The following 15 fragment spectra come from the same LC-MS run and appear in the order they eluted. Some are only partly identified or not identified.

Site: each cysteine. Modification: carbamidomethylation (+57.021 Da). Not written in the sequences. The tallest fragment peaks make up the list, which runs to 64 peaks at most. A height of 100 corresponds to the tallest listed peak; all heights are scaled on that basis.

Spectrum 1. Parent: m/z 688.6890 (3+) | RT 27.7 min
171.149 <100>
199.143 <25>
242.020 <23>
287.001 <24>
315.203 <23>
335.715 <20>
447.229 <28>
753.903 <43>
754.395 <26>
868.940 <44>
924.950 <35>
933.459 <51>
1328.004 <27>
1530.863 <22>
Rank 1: VVETEPGIKGDTASGGTKPAK and a sodium ion in place of a proton (+21.982 Da), position not fixed by the fragments (confidence 40%)
Interpreted peaks:
a_2: 171.15
b_2: 199.14
y_3: 315.20
y_16++: 753.90
y_18++: 868.94
y_19-NH3++: 924.95
y_19++: 933.46

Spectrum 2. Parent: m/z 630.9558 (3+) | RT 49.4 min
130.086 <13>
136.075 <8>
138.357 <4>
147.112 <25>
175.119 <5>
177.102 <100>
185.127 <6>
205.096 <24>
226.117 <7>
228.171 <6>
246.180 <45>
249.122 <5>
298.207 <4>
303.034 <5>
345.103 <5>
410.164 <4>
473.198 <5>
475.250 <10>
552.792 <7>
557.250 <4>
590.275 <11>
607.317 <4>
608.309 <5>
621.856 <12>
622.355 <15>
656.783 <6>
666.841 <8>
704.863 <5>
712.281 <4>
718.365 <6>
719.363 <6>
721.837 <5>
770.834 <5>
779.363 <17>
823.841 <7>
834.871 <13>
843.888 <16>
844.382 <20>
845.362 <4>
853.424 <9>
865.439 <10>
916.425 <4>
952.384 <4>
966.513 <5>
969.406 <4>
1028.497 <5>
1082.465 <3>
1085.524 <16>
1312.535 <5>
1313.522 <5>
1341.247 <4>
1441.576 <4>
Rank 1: GFEDNN[Deamidated]KGYFKDNDVK (confidence 50%); alternatively GFEDN[Deamidated]NKGYFKDNDVK (confidence 45%)
Interpreted peaks (top candidate):
y_1-NH3: 130.09
imm(Y): 136.08
y_1: 147.11
a_2: 177.10
b_2: 205.10
y_2-H2O: 228.17
y_2: 246.18
internal DNN[Deamidated]: 345.10
internal DNN[Deamidated]K: 473.20
y_4: 475.25
y_5: 590.28
y_10++: 607.32
y_6: 718.37
y_13++: 779.36
y_14-H2O++: 834.87
y_14++: 843.89
y_7: 865.44
y_8: 1028.50
y_9: 1085.52

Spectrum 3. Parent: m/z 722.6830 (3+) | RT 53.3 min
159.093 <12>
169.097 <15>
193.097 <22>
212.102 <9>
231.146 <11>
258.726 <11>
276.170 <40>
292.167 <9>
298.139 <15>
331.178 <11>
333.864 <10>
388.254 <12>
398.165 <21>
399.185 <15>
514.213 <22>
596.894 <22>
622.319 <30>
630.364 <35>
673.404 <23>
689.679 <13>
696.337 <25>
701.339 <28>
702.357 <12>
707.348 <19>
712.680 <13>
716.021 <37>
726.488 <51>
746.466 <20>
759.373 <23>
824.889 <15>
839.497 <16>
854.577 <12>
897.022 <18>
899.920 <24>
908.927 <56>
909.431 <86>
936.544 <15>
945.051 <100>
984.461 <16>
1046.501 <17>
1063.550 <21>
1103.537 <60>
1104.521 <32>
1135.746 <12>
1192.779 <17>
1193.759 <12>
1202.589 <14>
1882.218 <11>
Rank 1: GYKPAETDTVGTWHGTGPYK at M+1 (confidence 90%)
Interpreted peaks:
imm(W): 159.09
a_2: 193.10
y_2-H2O: 292.17
internal PAE: 298.14
b_3-H2O: 331.18
internal PAET: 399.19
internal PAETD: 514.21
y_6: 622.32
y_7: 759.37
y_15++: 824.89
y_17-H2O++: 899.92
y_17++: 908.93
y_17++ 13C: 909.43
y_9: 1046.50
y_10: 1103.54
y_11: 1202.59

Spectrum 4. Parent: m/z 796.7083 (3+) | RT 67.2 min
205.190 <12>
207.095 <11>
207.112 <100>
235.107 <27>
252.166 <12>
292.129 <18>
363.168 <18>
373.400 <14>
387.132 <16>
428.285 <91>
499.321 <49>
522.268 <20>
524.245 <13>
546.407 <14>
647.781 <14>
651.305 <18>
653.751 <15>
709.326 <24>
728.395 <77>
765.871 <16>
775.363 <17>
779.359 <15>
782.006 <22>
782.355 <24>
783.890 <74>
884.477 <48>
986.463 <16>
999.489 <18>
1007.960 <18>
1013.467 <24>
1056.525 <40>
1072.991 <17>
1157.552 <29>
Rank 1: AYQEN[Deamidated]GHIVAM[Oxidation]TGDGVNDAPAIK (confidence 90%)
Interpreted peaks:
a_2: 207.11
b_2: 235.11
internal YQ: 292.13
b_3: 363.17
y_4: 428.29
y_5: 499.32
y_7: 728.40
y_9: 884.48
b_9: 1013.47
y_11: 1056.53

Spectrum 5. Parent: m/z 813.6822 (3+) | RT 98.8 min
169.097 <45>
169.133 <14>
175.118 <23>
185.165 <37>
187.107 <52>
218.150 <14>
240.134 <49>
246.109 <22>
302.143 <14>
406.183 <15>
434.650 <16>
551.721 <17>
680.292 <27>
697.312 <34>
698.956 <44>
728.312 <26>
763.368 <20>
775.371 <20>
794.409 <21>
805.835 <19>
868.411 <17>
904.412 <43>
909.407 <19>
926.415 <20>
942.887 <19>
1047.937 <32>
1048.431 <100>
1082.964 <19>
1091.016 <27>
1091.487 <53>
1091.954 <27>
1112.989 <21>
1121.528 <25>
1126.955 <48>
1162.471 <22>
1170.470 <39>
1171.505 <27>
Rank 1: VSASPDSADVYMGPVIDQGSYDK and a calcium ion in place of two protons (+37.947 Da), position not fixed by the fragments (confidence 40%)
Interpreted peaks:
b_2-H2O: 169.10
b_2: 187.11
b_3-H2O: 240.13
internal SAS: 246.11
y_6-NH3: 680.29
y_6: 697.31
y_13-NH3++: 728.31
y_19++: 1047.94
y_10: 1121.53
y_21++: 1126.96
y_22++: 1170.47

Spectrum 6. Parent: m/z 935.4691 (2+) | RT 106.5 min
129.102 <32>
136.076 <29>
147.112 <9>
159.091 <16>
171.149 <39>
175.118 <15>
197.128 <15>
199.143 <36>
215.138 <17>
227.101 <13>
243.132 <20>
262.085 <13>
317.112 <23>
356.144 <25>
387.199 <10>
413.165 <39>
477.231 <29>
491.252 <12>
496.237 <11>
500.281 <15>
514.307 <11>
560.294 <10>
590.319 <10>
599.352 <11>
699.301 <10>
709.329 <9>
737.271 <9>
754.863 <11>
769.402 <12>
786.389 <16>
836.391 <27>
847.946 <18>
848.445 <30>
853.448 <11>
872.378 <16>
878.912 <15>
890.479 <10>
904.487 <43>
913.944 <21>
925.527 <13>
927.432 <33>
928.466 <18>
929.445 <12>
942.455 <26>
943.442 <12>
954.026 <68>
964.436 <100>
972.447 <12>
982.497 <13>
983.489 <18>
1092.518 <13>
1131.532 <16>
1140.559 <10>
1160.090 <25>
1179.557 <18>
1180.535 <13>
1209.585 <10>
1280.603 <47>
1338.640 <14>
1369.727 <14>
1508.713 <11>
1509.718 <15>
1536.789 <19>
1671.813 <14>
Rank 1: VVYDITSKPPATIEWE plus a sodium ion in place of a proton (+21.982 Da), site not determined (confidence 90%)
Interpreted peaks:
imm(Y): 136.08
imm(W): 159.09
a_2: 171.15
b_2: 199.14
b_4: 477.23
internal VYDI: 491.25
b_5: 590.32
y_5: 699.30
y_13++: 754.86
y_14++: 836.39
y_8: 964.44
y_9: 1092.52
y_10: 1179.56
y_11: 1280.60
y_13: 1508.71
y_13 13C: 1509.72
b_14: 1536.79

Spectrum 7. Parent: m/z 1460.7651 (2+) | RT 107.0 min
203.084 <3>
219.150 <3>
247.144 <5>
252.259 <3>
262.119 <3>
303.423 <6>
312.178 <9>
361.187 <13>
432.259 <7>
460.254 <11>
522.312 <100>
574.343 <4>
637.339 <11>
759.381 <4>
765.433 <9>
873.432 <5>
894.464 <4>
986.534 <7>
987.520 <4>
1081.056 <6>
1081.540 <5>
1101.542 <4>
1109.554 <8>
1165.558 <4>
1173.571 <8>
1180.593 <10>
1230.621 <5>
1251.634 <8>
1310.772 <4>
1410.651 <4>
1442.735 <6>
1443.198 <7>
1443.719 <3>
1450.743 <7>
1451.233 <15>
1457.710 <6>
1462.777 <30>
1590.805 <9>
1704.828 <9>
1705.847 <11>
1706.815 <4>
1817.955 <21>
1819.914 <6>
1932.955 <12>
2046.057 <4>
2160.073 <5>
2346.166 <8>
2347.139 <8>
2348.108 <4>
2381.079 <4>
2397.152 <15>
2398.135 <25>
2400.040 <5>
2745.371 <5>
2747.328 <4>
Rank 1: VFNVLGENIDLNEPLAANTEKDPIHR at M+2 (confidence 99%)
Interpreted peaks:
a_2: 219.15
b_2: 247.14
y_2: 312.18
b_3: 361.19
a_4: 432.26
b_4: 460.25
y_4: 522.31
y_5: 637.34
y_6: 765.43
b_8: 873.43
y_7: 894.46
b_9: 986.53
b_10: 1101.54
y_9: 1109.55
y_21++: 1173.57
y_10: 1180.59
y_11: 1251.63
p-H2O++: 1450.74
p-NH3++: 1451.23
b_13: 1457.71
y_14: 1590.81
y_15: 1704.83
y_16: 1817.96
y_17: 1932.96
y_18: 2046.06
y_19: 2160.07
y_21: 2346.17
b_22: 2397.15

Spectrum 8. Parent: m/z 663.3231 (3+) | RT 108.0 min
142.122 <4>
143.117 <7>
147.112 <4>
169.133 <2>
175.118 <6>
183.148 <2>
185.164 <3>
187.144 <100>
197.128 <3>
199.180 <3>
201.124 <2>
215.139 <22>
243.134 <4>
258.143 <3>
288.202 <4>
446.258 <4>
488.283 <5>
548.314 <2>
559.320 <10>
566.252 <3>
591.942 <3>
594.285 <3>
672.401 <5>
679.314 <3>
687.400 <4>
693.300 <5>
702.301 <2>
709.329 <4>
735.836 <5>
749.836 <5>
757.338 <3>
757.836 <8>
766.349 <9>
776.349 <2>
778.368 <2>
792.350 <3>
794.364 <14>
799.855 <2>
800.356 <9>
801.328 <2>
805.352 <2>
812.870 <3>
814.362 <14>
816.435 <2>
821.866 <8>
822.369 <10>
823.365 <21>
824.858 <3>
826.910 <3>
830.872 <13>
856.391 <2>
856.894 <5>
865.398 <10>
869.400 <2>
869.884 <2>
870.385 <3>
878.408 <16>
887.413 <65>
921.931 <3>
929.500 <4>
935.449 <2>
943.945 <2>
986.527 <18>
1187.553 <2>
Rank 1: TILENTEYGLELQGIEK with a calcium ion in place of two protons (+37.947 Da) (unlocalised) (confidence 90%)
Interpreted peaks:
y_1: 147.11
a_2: 187.14
b_2-H2O: 197.13
b_2: 215.14
internal LE: 243.13
y_2-H2O: 258.14
y_4: 446.26
y_15+++: 591.94
y_10++: 594.29
y_6: 687.40
y_12++: 709.33
y_13-H2O++: 757.34
y_13-NH3++: 757.84
y_13++: 766.35
y_14-H2O++: 821.87
y_14-NH3++: 822.37
y_14++: 830.87
y_15-H2O++: 878.41
y_15++: 887.41
y_16-NH3++: 935.45
y_16++: 943.95
y_10: 1187.55

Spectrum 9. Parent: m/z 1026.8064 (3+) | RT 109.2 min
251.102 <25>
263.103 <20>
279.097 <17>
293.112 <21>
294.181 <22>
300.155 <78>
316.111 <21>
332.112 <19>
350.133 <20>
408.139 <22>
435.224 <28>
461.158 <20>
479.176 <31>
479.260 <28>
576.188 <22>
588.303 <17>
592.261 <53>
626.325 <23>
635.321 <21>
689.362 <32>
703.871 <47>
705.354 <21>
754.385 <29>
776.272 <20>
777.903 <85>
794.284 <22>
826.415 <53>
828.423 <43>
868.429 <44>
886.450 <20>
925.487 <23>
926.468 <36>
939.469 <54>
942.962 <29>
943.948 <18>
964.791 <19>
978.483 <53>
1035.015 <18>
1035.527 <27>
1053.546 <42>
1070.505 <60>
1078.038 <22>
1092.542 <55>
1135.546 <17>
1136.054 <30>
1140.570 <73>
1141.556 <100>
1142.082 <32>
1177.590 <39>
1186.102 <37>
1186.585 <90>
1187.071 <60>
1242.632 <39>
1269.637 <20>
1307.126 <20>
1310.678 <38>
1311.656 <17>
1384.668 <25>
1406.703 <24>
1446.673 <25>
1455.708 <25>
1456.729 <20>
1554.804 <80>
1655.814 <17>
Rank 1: FDSEDEAVDIANDTPFGLSGAVHTANVER at M+2 (confidence 99%)
Interpreted peaks:
b_2: 263.10
internal EAV: 300.16
internal DEA: 316.11
b_3: 350.13
b_4-H2O: 461.16
b_4: 479.18
b_5-H2O: 576.19
y_5: 588.30
y_6: 689.36
b_7-H2O: 776.27
y_15++: 777.90
b_7: 794.28
y_7: 826.42
y_16++: 828.42
y_8: 925.49
y_18++: 942.96
y_19++: 978.48
y_20++: 1035.02
y_10-H2O: 1035.53
y_10: 1053.55
y_21++: 1092.54
y_11: 1140.57
y_22++: 1142.08
y_23++: 1177.59
y_13: 1310.68
y_15: 1554.80

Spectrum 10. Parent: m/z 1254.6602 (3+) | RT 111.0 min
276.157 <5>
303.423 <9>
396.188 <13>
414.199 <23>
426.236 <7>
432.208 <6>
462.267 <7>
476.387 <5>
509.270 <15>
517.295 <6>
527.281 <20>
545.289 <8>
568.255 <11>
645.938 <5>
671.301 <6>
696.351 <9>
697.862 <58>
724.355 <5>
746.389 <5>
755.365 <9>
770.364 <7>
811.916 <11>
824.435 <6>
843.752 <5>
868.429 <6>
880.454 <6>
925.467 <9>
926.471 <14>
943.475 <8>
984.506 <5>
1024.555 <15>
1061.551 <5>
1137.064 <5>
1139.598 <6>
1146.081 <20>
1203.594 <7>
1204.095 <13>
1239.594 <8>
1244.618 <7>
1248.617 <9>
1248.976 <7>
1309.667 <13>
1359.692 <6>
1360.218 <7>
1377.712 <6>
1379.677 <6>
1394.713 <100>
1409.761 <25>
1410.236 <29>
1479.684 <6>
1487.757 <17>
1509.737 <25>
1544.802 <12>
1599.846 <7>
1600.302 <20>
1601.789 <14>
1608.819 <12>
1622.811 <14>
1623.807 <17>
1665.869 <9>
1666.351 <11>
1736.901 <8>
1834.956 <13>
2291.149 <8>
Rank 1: TATGTIQNGVTVIVDGINGDVIIDPSADTVKKYEEK at M+1 (confidence 99%)
Interpreted peaks:
y_2: 276.16
b_5-H2O: 414.20
b_5: 432.21
y_7++: 462.27
a_6: 517.30
b_6-H2O: 527.28
b_6: 545.29
y_4: 568.26
y_5: 696.35
y_12++: 697.86
y_13++: 755.37
b_8-NH3: 770.36
y_14++: 811.92
y_6: 824.44
b_10-H2O: 925.47
b_10-NH3: 926.47
b_10: 943.48
y_8: 1024.56
y_21-H2O++: 1137.06
y_9: 1139.60
y_21++: 1146.08
y_22++: 1203.59
y_22++ 13C: 1204.10
y_23-NH3++: 1244.62
p-NH3+++: 1248.62
y_24++: 1309.67
y_12-NH3: 1377.71
y_12: 1394.71
y_26++: 1409.76
y_28++: 1487.76
y_13: 1509.74
y_29++: 1544.80
y_30-H2O++: 1599.85
y_30-NH3++: 1600.30
y_30++: 1608.82
y_14: 1622.81
y_14 13C: 1623.81
b_18-H2O: 1736.90
y_16: 1834.96
y_21: 2291.15

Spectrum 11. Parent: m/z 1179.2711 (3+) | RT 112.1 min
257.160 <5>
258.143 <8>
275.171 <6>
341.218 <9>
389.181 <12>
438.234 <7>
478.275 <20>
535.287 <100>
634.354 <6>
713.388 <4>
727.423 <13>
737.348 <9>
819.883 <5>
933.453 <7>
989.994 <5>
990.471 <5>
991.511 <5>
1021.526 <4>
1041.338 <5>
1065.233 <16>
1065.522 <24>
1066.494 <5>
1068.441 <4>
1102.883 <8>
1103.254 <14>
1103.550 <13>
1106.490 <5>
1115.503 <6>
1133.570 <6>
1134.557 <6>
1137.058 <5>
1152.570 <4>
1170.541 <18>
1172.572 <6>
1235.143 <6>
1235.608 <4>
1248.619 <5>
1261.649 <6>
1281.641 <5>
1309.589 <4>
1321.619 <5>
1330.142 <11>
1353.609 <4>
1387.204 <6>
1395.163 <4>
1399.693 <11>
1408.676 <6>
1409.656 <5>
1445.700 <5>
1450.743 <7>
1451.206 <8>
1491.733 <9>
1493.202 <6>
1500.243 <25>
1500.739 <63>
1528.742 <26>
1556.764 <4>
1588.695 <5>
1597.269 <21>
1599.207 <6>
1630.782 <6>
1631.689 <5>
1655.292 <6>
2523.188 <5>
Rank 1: NIIHGSDSLESAEREINIFFKQEELVPYQK at M+2 (confidence 85%)
Interpreted peaks:
y_2-H2O: 257.16
y_2-NH3: 258.14
y_2: 275.17
b_3: 341.22
internal PYQ: 389.18
y_3: 438.23
b_4: 478.28
y_4: 535.29
y_5: 634.35
b_7: 737.35
b_15++: 819.88
b_17++: 933.45
b_18++: 989.99
y_28+++: 1102.88
y_9: 1133.57
b_20++: 1137.06
b_13: 1353.61
b_25++: 1450.74
b_14-H2O: 1491.73
b_26++: 1500.24
b_26++ 13C: 1500.74
y_26++: 1528.74
y_27++: 1597.27

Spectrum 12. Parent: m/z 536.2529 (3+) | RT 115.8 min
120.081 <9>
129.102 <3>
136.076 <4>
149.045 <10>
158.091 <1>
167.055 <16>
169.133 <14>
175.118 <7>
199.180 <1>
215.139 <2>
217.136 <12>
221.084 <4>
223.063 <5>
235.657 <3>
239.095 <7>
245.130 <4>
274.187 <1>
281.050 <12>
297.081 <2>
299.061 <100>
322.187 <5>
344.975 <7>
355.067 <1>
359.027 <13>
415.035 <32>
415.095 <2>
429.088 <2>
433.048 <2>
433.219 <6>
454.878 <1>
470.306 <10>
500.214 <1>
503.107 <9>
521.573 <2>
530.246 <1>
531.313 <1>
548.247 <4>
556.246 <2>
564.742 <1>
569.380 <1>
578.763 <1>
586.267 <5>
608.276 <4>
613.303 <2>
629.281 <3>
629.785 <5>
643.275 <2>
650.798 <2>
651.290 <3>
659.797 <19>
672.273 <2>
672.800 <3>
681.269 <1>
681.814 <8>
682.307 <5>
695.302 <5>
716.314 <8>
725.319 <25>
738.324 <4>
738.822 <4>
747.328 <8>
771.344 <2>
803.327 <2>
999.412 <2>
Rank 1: IMFPMIATVNEFR with a calcium ion in place of two protons (+37.947 Da); the site is not settled (confidence 65%)
Interpreted peaks:
imm(F): 120.08
y_1-NH3: 158.09
y_1: 175.12
a_2: 217.14
b_2: 245.13
y_2: 322.19
y_11+++: 454.88
p-H2O+++: 530.25
y_10++: 608.28
y_11-H2O++: 672.80
y_11++: 681.81
y_12-H2O++: 738.32
y_12-NH3++: 738.82
y_12++: 747.33
y_6: 803.33

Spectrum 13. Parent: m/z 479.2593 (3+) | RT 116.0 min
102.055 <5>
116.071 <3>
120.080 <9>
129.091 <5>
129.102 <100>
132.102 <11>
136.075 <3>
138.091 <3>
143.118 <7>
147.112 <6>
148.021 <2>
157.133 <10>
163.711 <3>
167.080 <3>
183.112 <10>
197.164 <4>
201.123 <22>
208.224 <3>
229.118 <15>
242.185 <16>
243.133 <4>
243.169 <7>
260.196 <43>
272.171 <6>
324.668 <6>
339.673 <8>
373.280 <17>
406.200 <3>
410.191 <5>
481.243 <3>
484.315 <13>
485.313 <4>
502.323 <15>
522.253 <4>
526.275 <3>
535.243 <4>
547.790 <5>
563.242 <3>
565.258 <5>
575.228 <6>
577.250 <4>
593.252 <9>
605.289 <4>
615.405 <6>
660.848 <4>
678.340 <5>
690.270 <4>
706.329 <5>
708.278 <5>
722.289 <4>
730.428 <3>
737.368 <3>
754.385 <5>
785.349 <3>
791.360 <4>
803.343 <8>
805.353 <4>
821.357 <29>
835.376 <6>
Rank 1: LDLPSGVDIEIKL with an aluminium ion in place of three protons (+23.958 Da) (unlocalised) (confidence 90%)
Interpreted peaks:
imm(E): 102.06
y_1: 132.10
a_2: 201.12
b_2: 229.12
y_2-H2O: 242.19
y_2-NH3: 243.17
y_2: 260.20
y_3: 373.28
y_4-H2O: 484.32
y_4: 502.32
y_10++: 547.79
internal PSGVD[Cation:Al]I: 593.25
y_5: 615.41
y_6-NH3: 737.37
y_6: 754.39
b_8-H2O: 803.34
b_8: 821.36

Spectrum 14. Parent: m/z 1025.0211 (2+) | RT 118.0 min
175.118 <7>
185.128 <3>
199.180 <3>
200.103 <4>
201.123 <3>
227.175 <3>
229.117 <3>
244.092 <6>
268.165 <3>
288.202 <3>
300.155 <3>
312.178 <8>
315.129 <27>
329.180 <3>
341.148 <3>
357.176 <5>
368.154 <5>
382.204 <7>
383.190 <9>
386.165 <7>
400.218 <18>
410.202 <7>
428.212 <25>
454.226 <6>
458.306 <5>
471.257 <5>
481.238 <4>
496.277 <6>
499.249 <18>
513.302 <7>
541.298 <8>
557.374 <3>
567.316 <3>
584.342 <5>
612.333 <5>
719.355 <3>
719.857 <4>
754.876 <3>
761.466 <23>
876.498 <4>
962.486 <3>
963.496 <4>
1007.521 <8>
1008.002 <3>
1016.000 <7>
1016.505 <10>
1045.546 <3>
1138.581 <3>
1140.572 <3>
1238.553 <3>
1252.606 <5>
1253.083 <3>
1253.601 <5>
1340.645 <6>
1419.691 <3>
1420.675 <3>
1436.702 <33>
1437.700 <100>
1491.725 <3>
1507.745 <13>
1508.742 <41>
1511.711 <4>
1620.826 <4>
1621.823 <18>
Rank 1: AGADIIAPSNMMDGFVAVIR at M+1 (confidence 50%); alternatively AGADIIAPSN[Deamidated]MMDGFVAVIR (confidence 45%)
Interpreted peaks (top candidate):
y_1: 175.12
b_3: 200.10
internal GAD: 244.09
y_2: 288.20
internal ADI: 300.16
b_4: 315.13
internal GADI: 357.18
a_5: 400.22
b_5-H2O: 410.20
b_5: 428.21
y_4: 458.31
a_6: 513.30
b_6: 541.30
y_5: 557.37
a_7: 584.34
b_7: 612.33
y_7: 761.47
y_8: 876.50
y_9: 1007.52
p-NH3++: 1016.00
p-NH3++ 13C: 1016.51
y_10: 1138.58
y_11: 1252.61
y_11 13C: 1253.60
y_13: 1436.70
y_13 13C: 1437.70
y_14: 1507.75
y_14 13C: 1508.74
y_15: 1620.83
y_15 13C: 1621.82

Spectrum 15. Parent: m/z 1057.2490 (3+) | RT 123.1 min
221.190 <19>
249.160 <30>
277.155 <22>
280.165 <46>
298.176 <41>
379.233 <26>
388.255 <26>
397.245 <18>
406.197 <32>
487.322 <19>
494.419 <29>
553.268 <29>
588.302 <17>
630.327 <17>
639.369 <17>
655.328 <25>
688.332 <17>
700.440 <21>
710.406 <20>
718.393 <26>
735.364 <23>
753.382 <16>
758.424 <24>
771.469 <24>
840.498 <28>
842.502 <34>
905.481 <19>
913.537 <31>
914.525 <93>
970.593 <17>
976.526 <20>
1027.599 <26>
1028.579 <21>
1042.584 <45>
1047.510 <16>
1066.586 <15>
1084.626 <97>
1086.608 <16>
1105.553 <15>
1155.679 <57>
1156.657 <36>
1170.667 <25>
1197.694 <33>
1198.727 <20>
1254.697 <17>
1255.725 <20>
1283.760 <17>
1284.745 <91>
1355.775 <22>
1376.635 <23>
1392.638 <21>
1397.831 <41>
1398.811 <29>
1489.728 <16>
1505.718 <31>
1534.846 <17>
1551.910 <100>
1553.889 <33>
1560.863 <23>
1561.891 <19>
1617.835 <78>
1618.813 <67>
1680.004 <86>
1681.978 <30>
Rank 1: KIGMTQVFAEN[Deamidated]GDLIPVTVIEAAANVVLQK (confidence 95%)
Interpreted peaks:
internal PVT-H2O: 280.17
internal PVT: 298.18
y_3: 388.26
internal PVTV: 397.25
y_4: 487.32
internal PVTVIE: 639.37
y_6: 700.44
b_14++: 753.38
b_7: 758.42
y_7: 771.47
y_8: 842.50
b_8: 905.48
y_9: 913.54
b_9: 976.53
y_10: 1042.58
b_10: 1105.55
y_11: 1155.68
y_13: 1355.78
b_13: 1392.64
b_14: 1505.72
y_15: 1551.91
b_15: 1618.81

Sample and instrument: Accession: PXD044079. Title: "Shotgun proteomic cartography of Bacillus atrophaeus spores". Derived from Bacillus atrophaeus ATCC 9372. Recorded for this sample: strain: ATCC 9372; material: spores; extract: SDS-PAGE single band, trypsin digest. Digested with trypsin. These spectra were measured on Q Exactive HF.